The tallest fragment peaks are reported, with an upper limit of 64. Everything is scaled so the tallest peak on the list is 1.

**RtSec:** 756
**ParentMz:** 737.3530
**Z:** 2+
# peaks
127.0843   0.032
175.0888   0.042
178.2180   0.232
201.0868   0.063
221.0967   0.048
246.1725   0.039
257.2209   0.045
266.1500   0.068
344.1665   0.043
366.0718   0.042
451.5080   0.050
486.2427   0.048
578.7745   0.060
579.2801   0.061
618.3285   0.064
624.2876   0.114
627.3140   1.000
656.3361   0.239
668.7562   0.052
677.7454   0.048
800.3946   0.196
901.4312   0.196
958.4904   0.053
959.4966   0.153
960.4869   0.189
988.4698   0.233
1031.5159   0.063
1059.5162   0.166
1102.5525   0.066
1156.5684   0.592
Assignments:
ion	m/z
y6	656.3361
y8 +GS	800.3946
y9 +T	901.4312
y10 +S	988.4698
y11 +A	1059.5162
y12 +P	1156.5684
y12^2+	578.7745
y13^2+ +P	627.3140
b2 +YG	221.0967
b5 +PPA	486.2427
int PPA	266.1500
y12^2+ M+1	579.2801
Best hit: YGPPASTGSPPTGER (99%)
Modifications: none
Calculated monoisotopic mass: 1472.6896 Da
Precursor error: +1.3 ppm
Share of listed intensity explained: 68%
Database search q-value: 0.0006

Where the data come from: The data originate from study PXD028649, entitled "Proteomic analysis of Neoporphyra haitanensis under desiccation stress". The sample comes from Pyropia haitanensis. Experimental condition: material: thalli; treatment: desiccation to 5% relative water content. Protease: trypsin. Spectra were recorded on Orbitrap Fusion Lumos using HCD fragmentation.